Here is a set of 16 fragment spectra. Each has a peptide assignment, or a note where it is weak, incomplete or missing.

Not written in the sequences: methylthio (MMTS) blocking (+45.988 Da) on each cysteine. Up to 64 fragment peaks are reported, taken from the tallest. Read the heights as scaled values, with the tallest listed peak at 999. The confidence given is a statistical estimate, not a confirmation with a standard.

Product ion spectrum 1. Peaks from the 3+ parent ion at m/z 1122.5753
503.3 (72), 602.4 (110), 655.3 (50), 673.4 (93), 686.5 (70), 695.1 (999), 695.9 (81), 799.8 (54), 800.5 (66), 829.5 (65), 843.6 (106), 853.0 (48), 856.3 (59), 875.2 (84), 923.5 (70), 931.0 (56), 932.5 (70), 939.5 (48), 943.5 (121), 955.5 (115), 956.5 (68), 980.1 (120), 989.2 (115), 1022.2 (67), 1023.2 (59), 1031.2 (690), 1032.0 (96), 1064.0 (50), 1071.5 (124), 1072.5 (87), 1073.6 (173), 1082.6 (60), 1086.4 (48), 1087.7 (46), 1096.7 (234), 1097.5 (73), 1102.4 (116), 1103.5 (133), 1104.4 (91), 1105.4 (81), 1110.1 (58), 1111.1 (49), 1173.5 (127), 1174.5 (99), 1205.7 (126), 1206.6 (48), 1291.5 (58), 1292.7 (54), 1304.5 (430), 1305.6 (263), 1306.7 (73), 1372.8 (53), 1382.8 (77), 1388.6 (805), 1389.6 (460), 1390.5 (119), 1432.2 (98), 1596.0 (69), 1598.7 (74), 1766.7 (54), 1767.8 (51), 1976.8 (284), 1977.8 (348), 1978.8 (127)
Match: KWVN(deam)TQVVFAMPYDSPIPGYQNNIVNTLR
Posterior probability: 0.50
Runners-up: KWVNTQVVFAMPYDSPIPGYQNNIVNTLR at M+1 (prob. 0.25); KWVNTQ(deam)VVFAMPYDSPIPGYQNNIVNTLR (prob. 0.10); another sequence or form (prob. 0.15)
Organism: Bemisia tabaci; Precursor neutral mass: 3364.704 Da
Assigned peaks (best match): y4 at 503.3 | y5 at 602.4 | y7 at 829.5 | y8 at 943.5 | y9 at 1071.5 | y11 at 1291.5 | y12 at 1388.6 | y12(2+) at 695.1 | y14 at 1598.7 | y14(2+) at 799.8 | y15(2+) at 843.6 | y18(2+) at 1031.2 | y19(2+) at 1096.7 | y21(2+) at 1205.7 | y23(2+) at 1304.5 | b9 at 1103.5 | b15 at 1767.8 | b17(2+) at 989.2 | b24(2+) at 1382.8 | b25(2+) at 1432.2 | b9-NH3 at 1086.4 | b15-H2O(2+) at 875.2 | y9+i at 1072.5 | b9+i at 1104.4 | y12+i at 1389.6

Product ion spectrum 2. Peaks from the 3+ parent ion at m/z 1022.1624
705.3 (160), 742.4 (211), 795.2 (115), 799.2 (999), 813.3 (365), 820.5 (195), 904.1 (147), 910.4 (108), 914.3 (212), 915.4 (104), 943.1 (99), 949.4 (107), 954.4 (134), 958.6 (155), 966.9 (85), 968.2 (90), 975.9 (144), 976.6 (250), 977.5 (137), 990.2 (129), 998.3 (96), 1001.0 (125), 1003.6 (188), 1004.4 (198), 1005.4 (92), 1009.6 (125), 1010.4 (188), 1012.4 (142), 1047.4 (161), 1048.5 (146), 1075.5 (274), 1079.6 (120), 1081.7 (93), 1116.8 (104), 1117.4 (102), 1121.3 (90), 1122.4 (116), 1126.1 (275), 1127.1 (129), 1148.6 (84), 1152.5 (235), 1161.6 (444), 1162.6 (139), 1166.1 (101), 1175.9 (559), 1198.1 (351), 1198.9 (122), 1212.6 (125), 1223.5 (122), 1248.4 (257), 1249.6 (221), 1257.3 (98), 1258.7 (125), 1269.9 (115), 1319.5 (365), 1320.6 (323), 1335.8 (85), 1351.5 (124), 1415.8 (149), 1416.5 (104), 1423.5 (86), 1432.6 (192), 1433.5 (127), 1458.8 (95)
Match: AQPAFTGHPVAENIEIMTELTATDYESK at M+1
Posterior probability: 0.90
Runners-up: nothing close
Backbone bonds with an ion: 8 of 27; Organism: Bemisia tabaci; Precursor neutral mass: 3063.465 Da (M+1 peak)
Assigned peaks: y6 at 742.4 | y7 at 813.3 | y8 at 914.3 | y26(2+) at 1432.6 | b17(2+) at 904.1 | b18(2+) at 954.4 | b20(2+) at 1075.5 | b21(2+) at 1126.1 | b22(2+) at 1161.6 | b24(2+) at 1269.9 | b26(2+) at 1415.8 | y8+i at 915.4

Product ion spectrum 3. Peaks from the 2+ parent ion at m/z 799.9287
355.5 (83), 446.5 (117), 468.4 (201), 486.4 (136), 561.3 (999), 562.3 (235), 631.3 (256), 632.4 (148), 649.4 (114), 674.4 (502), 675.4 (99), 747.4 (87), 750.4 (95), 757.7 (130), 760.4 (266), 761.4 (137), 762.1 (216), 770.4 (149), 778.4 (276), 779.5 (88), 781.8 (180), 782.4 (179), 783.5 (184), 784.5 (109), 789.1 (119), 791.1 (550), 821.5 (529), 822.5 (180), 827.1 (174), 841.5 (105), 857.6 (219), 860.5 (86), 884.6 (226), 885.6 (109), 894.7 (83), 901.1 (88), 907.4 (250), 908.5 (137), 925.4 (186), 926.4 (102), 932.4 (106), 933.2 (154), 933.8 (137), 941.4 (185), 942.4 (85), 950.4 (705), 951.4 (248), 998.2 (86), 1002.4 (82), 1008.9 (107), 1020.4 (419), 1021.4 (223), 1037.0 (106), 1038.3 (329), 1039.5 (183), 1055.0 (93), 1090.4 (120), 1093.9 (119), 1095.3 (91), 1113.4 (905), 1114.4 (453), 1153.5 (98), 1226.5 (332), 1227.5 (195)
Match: TGTILYEFLN(deam)GLTR
Posterior probability: 0.98
Runners-up: nothing close
Backbone bonds with an ion: 7 of 13; Organism: Bemisia tabaci; Precursor neutral mass: 1597.843 Da
Assigned peaks: y5 at 561.3 | y6 at 674.4 | y7 at 821.5 | y8 at 950.4 | y9 at 1113.4 | y10 at 1226.5 | b5 at 486.4 | b6 at 649.4 | b7 at 778.4 | b8 at 925.4 | b10 at 1153.5 | b6-H2O at 631.3 | b7-H2O at 760.4 | b8-H2O at 907.4 | a7 at 750.4 | p-H2O(2+) at 791.1 | y5+i at 562.3 | y6+i at 675.4 | b7-H2O+i at 761.4 | b7+i at 779.5 | y7+i at 822.5 | b8-H2O+i at 908.5 | b8+i at 926.4 | y8+i at 951.4 | y9+i at 1114.4 | y10+i at 1227.5

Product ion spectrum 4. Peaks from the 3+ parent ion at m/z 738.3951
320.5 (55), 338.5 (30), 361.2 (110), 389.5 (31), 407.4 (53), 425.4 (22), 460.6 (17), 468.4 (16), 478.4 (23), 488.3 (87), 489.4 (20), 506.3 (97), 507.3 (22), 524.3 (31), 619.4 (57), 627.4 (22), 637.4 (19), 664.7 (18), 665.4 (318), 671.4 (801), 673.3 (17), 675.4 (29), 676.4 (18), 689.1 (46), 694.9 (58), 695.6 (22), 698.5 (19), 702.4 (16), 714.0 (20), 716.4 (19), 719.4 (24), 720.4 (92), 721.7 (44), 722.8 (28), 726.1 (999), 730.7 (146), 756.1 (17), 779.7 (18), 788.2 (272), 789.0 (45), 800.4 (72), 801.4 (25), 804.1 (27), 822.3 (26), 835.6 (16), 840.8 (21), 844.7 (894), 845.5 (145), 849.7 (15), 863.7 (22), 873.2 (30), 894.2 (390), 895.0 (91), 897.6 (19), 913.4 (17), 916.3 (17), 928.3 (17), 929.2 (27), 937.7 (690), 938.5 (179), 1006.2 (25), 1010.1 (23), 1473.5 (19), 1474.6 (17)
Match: EAHSVIDNVNIAIDEIFRR at M+2
Posterior probability: 0.98
Runners-up: nothing close
Backbone bonds with an ion: 9 of 18; Organism: Bemisia tabaci; Precursor neutral mass: 2212.163 Da (M+2 peak)
Assigned peaks: y3 at 478.4 | y5 at 720.4 | y5(2+) at 361.2 | y12(2+) at 730.7 | y13(2+) at 788.2 | y14(2+) at 844.7 | y15(2+) at 894.2 | y16(2+) at 937.7 | y17(2+) at 1006.2 | y17(3+) at 671.4 | y18(3+) at 694.9 | b5 at 524.3 | b5-H2O at 506.3 | b6-H2O at 619.4 | b18-H2O(2+) at 1010.1 | b5-H2O+i at 507.3

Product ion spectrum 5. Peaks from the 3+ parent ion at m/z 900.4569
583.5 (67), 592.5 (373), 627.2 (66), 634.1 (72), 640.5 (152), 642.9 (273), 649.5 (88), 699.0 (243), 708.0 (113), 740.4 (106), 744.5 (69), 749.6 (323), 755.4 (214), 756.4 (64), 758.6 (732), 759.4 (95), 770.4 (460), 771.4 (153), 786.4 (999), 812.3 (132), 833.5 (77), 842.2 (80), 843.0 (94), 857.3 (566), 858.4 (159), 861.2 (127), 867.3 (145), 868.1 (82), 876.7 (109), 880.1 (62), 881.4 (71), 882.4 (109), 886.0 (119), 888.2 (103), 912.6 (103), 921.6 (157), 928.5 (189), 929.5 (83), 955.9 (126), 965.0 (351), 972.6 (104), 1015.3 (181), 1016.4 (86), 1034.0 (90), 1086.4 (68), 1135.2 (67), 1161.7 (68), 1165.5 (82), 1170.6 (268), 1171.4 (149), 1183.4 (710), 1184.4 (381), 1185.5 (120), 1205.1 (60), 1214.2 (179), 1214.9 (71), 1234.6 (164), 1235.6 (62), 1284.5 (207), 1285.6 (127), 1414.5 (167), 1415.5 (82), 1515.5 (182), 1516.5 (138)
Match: RGDAVQQPTTSSSVTPASASPATAASPR at M+1
Posterior probability: 0.90
Runners-up: nothing close
Backbone bonds with an ion: 12 of 27; Organism: Bemisia tabaci; Precursor neutral mass: 2698.349 Da (M+1 peak)
Assigned peaks: y8 at 770.4 | y9 at 857.3 | y10 at 928.5 | y11 at 1015.3 | y12 at 1086.4 | y13 at 1183.4 | y13(2+) at 592.5 | y14 at 1284.5 | y14(2+) at 642.9 | y21(2+) at 972.6 | b6 at 627.2 | b7 at 755.4 | b14 at 1414.5 | b14(2+) at 708.0 | b15 at 1515.5 | b15(2+) at 758.6 | b17(2+) at 842.2 | b18(2+) at 886.0 | b19(2+) at 921.6 | b20(2+) at 965.0 | b24(2+) at 1135.2 | b25(2+) at 1170.6 | b26(2+) at 1214.2 | y13-H2O at 1165.5 | b17-H2O(2+) at 833.5 | b20-H2O(2+) at 955.9 | b26-H2O(2+) at 1205.1 | b7+i at 756.4 | y8+i at 771.4 | y9+i at 858.4 | y10+i at 929.5 | y11+i at 1016.4 | y13+i at 1184.4 | y14+i at 1285.6 | b14+i at 1415.5 | b15+i at 1516.5

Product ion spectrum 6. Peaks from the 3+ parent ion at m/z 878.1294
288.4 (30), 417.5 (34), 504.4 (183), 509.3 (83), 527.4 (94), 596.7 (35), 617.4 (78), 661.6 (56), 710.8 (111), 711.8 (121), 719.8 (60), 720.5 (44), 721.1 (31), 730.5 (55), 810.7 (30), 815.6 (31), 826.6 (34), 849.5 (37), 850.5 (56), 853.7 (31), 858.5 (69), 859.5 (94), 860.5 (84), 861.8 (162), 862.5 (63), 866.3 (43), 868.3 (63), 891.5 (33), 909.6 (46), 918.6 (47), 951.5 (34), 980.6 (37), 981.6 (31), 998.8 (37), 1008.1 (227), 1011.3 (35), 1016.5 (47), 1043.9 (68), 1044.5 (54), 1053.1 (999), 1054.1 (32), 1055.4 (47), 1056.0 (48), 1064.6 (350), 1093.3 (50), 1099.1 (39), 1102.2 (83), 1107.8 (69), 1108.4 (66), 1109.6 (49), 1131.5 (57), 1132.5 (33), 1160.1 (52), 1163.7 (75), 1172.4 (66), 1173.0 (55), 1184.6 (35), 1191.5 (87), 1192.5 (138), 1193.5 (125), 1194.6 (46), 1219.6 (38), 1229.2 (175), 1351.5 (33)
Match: ALQTLPTAIADNAGYDSAQLISELR at M+1
Posterior probability: 0.99
Runners-up: nothing close
Backbone bonds with an ion: 13 of 24; Organism: Bemisia tabaci; Precursor neutral mass: 2631.366 Da (M+1 peak)
Assigned peaks: y2 at 288.4 | y4 at 504.4 | y5 at 617.4 | y6 at 730.5 | y7 at 858.5 | y9 at 1016.5 | y13(2+) at 711.8 | y15(2+) at 826.6 | y16(2+) at 861.8 | y17(2+) at 918.6 | y20(2+) at 1053.1 | y22(2+) at 1160.1 | b5 at 527.4 | b9 at 909.6 | b10 at 980.6 | b19(2+) at 951.5 | b20(2+) at 1008.1 | b21(2+) at 1064.6 | b24(2+) at 1229.2 | b9-H2O at 891.5

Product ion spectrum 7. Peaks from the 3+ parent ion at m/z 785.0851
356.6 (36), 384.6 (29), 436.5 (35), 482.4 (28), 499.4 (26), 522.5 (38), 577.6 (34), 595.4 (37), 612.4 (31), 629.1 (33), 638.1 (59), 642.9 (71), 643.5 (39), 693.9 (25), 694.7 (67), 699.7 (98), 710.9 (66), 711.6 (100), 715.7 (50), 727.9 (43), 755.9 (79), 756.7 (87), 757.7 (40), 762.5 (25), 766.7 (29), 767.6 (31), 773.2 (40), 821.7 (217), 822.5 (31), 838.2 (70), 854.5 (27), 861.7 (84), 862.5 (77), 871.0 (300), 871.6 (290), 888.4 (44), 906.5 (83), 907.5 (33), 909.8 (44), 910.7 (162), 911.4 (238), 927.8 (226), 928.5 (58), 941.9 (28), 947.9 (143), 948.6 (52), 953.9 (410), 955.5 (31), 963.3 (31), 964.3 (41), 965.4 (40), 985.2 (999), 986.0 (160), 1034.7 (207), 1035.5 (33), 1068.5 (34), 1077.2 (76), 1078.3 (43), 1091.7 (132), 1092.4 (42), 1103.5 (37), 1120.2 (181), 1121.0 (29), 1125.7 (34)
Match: LGNVDIVMLLLQHGAQVDSTTK at M+1
Posterior probability: 0.90
Runners-up: nothing close
Backbone bonds with an ion: 10 of 21; Organism: Bemisia tabaci; Precursor neutral mass: 2352.233 Da (M+1 peak)
Assigned peaks: y9 at 906.5 | y12(2+) at 642.9 | y13(2+) at 699.7 | y15(2+) at 821.7 | y16(2+) at 871.0 | y17(2+) at 927.8 | y18(2+) at 985.2 | y19(2+) at 1034.7 | y20(2+) at 1091.7 | y21(2+) at 1120.2 | b5 at 499.4 | b6 at 612.4 | b7 at 711.6 | b9 at 955.5 | b6-NH3 at 595.4 | y9+i at 907.5

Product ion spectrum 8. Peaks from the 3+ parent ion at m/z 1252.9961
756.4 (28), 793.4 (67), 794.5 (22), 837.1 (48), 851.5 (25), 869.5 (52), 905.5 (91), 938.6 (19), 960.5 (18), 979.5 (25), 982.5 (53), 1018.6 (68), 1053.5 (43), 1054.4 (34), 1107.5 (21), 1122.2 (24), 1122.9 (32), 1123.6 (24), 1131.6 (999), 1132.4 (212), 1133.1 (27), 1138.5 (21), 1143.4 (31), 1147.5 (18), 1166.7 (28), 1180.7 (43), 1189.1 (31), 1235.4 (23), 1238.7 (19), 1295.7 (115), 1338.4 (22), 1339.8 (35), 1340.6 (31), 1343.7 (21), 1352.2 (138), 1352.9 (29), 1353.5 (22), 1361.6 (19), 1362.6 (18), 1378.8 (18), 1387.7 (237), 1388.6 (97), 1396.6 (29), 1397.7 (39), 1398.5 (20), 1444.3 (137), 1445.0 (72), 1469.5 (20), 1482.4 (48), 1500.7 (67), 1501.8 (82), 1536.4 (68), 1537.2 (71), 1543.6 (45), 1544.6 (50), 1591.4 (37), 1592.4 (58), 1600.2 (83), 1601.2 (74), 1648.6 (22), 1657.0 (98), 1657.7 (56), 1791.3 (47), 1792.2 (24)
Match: TDQVIQALIALVNDPEPEHPLRVEVADEFVKDR at M+1
Posterior probability: 0.99
Runners-up: nothing close
Backbone bonds with an ion: 13 of 32; Organism: Bemisia tabaci; Precursor neutral mass: 3755.966 Da (M+1 peak)
Assigned peaks: y6 at 793.4 | y8 at 979.5 | y15(2+) at 905.5 | y19(2+) at 1131.6 | y22(2+) at 1295.7 | y23(2+) at 1352.2 | y24(2+) at 1387.7 | y25(2+) at 1444.3 | y26(2+) at 1500.7 | y27(2+) at 1536.4 | y28(2+) at 1600.2 | y29(2+) at 1657.0 | b7 at 756.4 | b8 at 869.5 | b9 at 982.5 | b10 at 1053.5 | b11 at 1166.7 | b24(2+) at 1339.8 | b27(2+) at 1482.4 | b8-H2O at 851.5 | y6+i at 794.5 | b10+i at 1054.4

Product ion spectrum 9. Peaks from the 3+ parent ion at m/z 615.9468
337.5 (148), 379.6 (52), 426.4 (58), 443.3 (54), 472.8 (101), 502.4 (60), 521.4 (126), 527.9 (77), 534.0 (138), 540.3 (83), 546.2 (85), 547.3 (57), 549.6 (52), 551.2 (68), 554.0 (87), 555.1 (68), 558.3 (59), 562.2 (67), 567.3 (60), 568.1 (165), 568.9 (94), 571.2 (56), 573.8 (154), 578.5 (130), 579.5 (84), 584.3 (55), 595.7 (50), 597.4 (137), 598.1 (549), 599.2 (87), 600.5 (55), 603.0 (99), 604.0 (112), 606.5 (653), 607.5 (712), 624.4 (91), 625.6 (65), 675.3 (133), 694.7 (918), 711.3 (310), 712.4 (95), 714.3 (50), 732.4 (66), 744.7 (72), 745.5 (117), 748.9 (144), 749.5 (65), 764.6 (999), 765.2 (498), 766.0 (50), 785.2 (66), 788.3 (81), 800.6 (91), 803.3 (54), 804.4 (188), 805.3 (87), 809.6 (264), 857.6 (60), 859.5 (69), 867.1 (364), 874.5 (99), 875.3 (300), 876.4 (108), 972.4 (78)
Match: LDETHN(deam)GGFYSYEGKK
Posterior probability: 0.70
Runners-up: another sequence or form (prob. 0.30)
Precursor neutral mass: 1844.819 Da
Assigned peaks: y5 at 624.4 | y7 at 874.5 | y12(2+) at 694.7 | y14(2+) at 809.6 | y15(2+) at 867.1 | b9 at 972.4 | y4-H2O at 443.3 | b11-H2O(2+) at 603.0 | b13-H2O(2+) at 748.9 | y6 or b6 at 711.3

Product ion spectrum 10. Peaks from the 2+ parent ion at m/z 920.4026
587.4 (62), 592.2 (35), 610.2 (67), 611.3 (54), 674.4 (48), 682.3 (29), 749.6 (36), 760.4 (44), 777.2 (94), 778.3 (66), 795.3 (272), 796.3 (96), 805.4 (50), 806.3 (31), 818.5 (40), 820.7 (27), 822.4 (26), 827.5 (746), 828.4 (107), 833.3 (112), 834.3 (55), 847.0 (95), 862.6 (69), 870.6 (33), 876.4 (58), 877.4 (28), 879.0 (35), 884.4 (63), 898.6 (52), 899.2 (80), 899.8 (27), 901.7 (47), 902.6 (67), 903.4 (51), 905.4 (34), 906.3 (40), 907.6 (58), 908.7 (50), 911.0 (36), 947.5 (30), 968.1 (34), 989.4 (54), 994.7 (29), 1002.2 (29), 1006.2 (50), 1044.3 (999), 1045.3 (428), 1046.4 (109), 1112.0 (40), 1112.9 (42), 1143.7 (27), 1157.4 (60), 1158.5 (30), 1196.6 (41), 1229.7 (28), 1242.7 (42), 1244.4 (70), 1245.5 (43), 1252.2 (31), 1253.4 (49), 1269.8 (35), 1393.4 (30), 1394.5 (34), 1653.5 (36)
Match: GQPYCSLPNPCPLTTR at M+1
Posterior probability: 0.95
Runners-up: nothing close
Backbone bonds with an ion: 8 of 15; Organism: Bemisia tabaci; Precursor neutral mass: 1838.791 Da (M+1 peak)
Assigned peaks: y5 at 587.4 | y7 at 833.3 | y8 at 947.5 | y9 at 1044.3 | y10 at 1157.4 | y11 at 1244.4 | y12 at 1393.4 | y14 at 1653.5 | y14(2+) at 827.5 | b6 at 682.3 | b7 at 795.3 | b7-H2O at 777.2 | b9-NH3 at 989.4 | b7+i at 796.3 | y7+i at 834.3 | y9+i at 1045.3 | y10+i at 1158.5 | y11+i at 1245.5

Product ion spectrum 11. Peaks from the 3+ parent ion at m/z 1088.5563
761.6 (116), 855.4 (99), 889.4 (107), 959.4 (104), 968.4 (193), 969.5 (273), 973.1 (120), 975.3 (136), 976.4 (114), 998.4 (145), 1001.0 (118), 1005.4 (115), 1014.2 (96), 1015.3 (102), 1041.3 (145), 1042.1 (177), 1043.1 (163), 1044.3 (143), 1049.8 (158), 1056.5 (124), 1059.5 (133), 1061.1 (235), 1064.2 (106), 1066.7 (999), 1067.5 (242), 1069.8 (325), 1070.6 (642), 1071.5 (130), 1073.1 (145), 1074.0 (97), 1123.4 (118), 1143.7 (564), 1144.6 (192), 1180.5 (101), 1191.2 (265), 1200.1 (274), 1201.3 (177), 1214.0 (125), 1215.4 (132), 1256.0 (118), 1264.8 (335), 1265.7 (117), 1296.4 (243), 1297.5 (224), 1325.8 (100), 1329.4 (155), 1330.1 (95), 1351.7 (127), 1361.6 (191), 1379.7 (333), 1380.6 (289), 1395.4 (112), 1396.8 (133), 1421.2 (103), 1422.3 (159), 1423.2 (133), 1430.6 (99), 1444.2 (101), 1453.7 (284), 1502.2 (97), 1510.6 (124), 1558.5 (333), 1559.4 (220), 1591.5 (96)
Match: DKIM(ox)TEEIFGPVLTIYVYEDKDLDSALK at M+2
Posterior probability: 0.99
Runners-up: nothing close
Backbone bonds with an ion: 10 of 27; Organism: Bemisia tabaci; Precursor neutral mass: 3262.647 Da (M+2 peak)
Assigned peaks: y7 at 761.6 | y8 at 889.4 | y19(2+) at 1069.8 | y20(2+) at 1143.7 | y21(2+) at 1200.1 | y22(2+) at 1264.8 | y23(2+) at 1329.4 | y24(2+) at 1379.7 | b9 at 1123.4 | b10 at 1180.5 | b27(2+) at 1558.5 | b8-NH3 at 959.4

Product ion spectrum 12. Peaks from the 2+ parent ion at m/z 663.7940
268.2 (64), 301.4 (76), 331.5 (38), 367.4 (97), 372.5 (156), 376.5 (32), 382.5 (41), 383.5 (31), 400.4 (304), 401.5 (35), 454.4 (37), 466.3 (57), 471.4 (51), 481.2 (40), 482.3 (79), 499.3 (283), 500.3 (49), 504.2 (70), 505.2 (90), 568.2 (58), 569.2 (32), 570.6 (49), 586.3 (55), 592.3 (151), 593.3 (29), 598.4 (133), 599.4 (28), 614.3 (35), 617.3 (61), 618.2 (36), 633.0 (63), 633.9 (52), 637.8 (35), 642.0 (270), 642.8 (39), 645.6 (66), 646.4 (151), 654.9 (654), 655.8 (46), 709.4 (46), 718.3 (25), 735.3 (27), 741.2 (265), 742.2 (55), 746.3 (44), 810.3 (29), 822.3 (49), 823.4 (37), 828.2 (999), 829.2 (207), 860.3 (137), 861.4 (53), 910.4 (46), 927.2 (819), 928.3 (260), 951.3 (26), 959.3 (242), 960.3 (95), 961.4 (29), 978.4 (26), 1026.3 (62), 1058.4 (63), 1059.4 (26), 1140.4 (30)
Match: VSNVVSCSENSR
Posterior probability: 0.99
Runners-up: nothing close
Backbone bonds with an ion: 8 of 11; Organism: Bemisia tabaci; Precursor neutral mass: 1325.573 Da
Assigned peaks: y4 at 505.2 | y5 at 592.3 | y6 at 741.2 | y7 at 828.2 | y8 at 927.2 | y10 at 1140.4 | y11(2+) at 614.3 | b4 at 400.4 | b5 at 499.3 | b6 at 586.3 | b7 at 735.3 | b8 at 822.3 | b9 at 951.3 | y7-H2O at 810.3 | y8-NH3 at 910.4 | b5-H2O at 481.2 | b5-NH3 at 482.3 | b6-H2O at 568.2 | b7-NH3 at 718.3 | a5 at 471.4 | p-H2O(2+) at 654.9 | b4+i at 401.5 | b5+i at 500.3 | y5+i at 593.3 | y6+i at 742.2 | y7+i at 829.2 | y8+i at 928.3

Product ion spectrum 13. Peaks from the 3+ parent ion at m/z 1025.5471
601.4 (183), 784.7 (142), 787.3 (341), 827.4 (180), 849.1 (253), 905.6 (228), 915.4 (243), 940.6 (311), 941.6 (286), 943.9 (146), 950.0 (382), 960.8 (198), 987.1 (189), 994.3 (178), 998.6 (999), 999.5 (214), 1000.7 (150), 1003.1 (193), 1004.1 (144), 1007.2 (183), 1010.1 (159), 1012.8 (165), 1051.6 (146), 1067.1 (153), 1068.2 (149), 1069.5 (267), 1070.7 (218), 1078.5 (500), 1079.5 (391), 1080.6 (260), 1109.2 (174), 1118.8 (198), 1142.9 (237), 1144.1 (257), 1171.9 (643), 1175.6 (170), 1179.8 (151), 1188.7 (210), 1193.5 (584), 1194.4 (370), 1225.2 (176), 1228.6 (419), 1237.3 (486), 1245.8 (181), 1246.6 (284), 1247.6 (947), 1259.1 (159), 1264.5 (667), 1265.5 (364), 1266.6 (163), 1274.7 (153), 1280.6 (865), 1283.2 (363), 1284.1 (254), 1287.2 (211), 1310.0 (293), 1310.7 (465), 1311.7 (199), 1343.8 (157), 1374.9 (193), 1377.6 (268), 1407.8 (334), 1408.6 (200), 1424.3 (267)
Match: LLVEKDELEQLKEELADYQADVLELK at M+1
Posterior probability: 0.99
Runners-up: nothing close
Backbone bonds with an ion: 16 of 25; Organism: Bemisia tabaci; Precursor neutral mass: 3073.619 Da (M+1 peak)
Assigned peaks: y5 at 601.4 | y7 at 787.3 | y8 at 915.4 | y9 at 1078.5 | y10 at 1193.5 | y11 at 1264.5 | y12 at 1377.6 | y17(2+) at 1003.1 | y20(2+) at 1188.7 | y22(2+) at 1310.0 | y23(2+) at 1374.9 | y24(2+) at 1424.3 | y24(3+) at 950.0 | b7 at 827.4 | b9 at 1069.5 | b11 at 1310.7 | b13(2+) at 784.7 | b14(2+) at 849.1 | b15(2+) at 905.6 | b17(2+) at 998.6 | b19(2+) at 1144.1 | b21(2+) at 1237.3 | b24(2+) at 1407.8 | b20(2+) or y20-H2O(2+) at 1179.8 | b9+i at 1070.7 | y9+i at 1079.5 | y10+i at 1194.4 | y11+i at 1265.5 | b11+i at 1311.7

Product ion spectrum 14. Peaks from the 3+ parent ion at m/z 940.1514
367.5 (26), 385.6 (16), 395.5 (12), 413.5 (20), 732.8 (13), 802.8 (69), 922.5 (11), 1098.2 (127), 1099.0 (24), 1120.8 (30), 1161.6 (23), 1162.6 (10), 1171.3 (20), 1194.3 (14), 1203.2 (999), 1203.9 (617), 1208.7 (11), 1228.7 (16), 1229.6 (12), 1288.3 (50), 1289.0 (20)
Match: ELGIPLPAELGYDKPELALRDVFDM(ox) at M+1
Posterior probability: 0.55
Runners-up: another sequence or form (prob. 0.45)
Precursor neutral mass: 2817.432 Da (M+1 peak)
Assigned peaks: y19(2+) at 1098.2 | y21(2+) at 1203.2 | y21(3+) at 802.8 | y23(2+) at 1288.3

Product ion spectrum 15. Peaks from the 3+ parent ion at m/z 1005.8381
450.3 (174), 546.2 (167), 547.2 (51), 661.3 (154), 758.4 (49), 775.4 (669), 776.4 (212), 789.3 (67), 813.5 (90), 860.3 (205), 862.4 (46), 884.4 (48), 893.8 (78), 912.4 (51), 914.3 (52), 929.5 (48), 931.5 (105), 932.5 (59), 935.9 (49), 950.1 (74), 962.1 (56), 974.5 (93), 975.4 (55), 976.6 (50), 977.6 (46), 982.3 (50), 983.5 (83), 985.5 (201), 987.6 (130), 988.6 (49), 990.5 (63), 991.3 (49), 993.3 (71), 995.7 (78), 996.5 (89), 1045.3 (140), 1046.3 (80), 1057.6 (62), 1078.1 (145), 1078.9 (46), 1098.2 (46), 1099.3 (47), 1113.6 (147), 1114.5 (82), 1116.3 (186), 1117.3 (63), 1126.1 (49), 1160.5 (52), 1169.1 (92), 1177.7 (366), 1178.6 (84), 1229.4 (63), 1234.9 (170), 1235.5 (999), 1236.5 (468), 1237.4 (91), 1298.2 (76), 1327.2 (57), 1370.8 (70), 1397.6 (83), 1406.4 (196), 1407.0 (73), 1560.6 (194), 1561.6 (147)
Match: GEETIKQPVYVGDVAQAIANAAQDPSSAGK at M+1
Posterior probability: 0.90
Runners-up: nothing close
Backbone bonds with an ion: 12 of 29; Organism: Bemisia tabaci; Precursor neutral mass: 3014.492 Da (M+1 peak)
Assigned peaks: y6 at 546.2 | y7 at 661.3 | y8 at 789.3 | y9 at 860.3 | y10 at 931.5 | y11 at 1045.3 | y12 at 1116.3 | y13 at 1229.4 | b9 at 982.3 | b18(2+) at 950.1 | b19(2+) at 985.5 | b21(2+) at 1078.1 | b22(2+) at 1113.6 | b23(2+) at 1177.7 | b24(2+) at 1235.5 | b26(2+) at 1327.2 | b27(2+) at 1370.8 | b28(2+) at 1406.4 | y10-NH3 at 914.3 | y12-NH3 at 1099.3 | y22-H2O(2+) at 1057.6 | b17-H2O(2+) at 884.4 | b23-NH3(2+) or b23-H2O(2+) at 1169.1 | b28-NH3(2+) or b28-H2O(2+) at 1397.6 | y6+i at 547.2 | y10+i at 932.5 | y11+i at 1046.3 | y12+i at 1117.3

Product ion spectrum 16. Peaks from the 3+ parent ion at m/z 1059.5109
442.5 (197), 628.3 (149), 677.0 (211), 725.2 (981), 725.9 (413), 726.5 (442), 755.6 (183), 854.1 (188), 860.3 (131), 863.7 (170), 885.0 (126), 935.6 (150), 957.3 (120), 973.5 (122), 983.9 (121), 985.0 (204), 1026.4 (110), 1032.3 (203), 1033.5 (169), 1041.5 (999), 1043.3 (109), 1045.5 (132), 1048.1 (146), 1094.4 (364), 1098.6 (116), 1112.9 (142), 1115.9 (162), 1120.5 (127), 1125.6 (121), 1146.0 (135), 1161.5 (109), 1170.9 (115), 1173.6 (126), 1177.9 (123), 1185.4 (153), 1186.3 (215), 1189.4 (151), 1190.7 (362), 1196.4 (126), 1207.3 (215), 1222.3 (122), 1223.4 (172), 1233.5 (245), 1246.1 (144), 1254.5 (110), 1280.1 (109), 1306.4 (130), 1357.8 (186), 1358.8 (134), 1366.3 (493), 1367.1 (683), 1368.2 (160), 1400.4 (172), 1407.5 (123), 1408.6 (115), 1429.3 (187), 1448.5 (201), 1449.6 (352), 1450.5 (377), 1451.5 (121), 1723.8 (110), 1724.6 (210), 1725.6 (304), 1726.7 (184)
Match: WNPGEYFTVIVTGPDVPNSELPTDGEWR at M+1
Posterior probability: 0.90
Runners-up: nothing close
Backbone bonds with an ion: 8 of 27; Organism: Bemisia tabaci; Precursor neutral mass: 3175.511 Da (M+1 peak)
Assigned peaks: y7 at 860.3 | y8 at 973.5 | y10 at 1189.4 | y12 at 1400.4 | y16(2+) at 885.0 | y17(2+) at 935.6 | y19(2+) at 1041.5 | b9 at 1094.4 | b12 at 1407.5 | b22(2+) at 1207.3 | y18(2+) or b18-H2O(2+) at 985.0 | b12+i at 1408.6

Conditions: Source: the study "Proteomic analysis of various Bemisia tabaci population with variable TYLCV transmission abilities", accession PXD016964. The biological material was derived from Bemisia tabaci. Experimental condition: material: whole adult insects; medium: cotton seedlings. The enzyme used for digestion was trypsin. The mass spectrometer was LTQ Orbitrap Velos. Low-resolution MS/MS; allow 0.5 m/z on fragment masses.